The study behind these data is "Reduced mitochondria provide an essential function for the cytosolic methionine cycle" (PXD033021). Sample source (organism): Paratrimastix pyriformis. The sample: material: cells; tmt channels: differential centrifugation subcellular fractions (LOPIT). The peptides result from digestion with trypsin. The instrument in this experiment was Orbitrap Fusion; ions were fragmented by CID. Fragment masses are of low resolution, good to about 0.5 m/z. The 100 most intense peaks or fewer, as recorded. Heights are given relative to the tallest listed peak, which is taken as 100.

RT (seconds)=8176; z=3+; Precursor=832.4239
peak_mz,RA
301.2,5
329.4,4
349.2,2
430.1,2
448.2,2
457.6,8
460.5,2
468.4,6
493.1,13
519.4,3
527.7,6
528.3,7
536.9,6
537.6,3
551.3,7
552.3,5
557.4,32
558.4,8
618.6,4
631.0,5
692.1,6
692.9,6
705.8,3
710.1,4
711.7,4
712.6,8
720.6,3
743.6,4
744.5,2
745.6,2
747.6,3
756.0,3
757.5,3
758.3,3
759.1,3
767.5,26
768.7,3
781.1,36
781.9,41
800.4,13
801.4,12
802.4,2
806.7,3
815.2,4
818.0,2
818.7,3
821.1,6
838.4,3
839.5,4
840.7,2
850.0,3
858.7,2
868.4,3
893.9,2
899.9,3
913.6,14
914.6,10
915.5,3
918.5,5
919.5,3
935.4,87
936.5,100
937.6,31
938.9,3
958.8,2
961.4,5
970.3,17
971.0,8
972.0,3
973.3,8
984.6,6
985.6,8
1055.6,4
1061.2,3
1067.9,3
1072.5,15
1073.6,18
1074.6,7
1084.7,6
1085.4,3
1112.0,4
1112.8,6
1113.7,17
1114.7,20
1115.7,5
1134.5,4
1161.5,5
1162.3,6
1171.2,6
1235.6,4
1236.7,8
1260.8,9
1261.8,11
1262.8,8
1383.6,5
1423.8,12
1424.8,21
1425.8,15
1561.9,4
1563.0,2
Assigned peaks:
329.4  b1+
493.1  b7++
536.9  y9++
551.3  y4+
557.4  b3+
558.4  b3+ M+1
692.1  y11++
743.6  b4+
744.5  b4+ M+1
781.1  b11++
800.4  b5+
838.4  y7+
913.6  b6+
914.6  b6+ M+1
935.4  y8+
970.3  y16++
973.3  b15++
984.6  b7+
1072.5  y9+
1113.7  b8+
1235.6  y10+
1260.8  b9+
1423.8  b10+
What it could be:
1. (+229.16)-VIDWGLAEFYHPGTEYNVR	confident
Modifications: a TMT 6/10/11-plex tag on the N-terminus | Theoretical neutral mass: 2494.2484 Da | Precursor error: +0.6 ppm | Intensity explained: 37% | Backbone bonds with an ion: 12 of 18 | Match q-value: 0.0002 | From protein: non-specific serine/threonine protein kinase (PAPYR_4333, A0ABQ8UPF8) | Order taken from the database: I2-D3, G13-E15, Y16-R19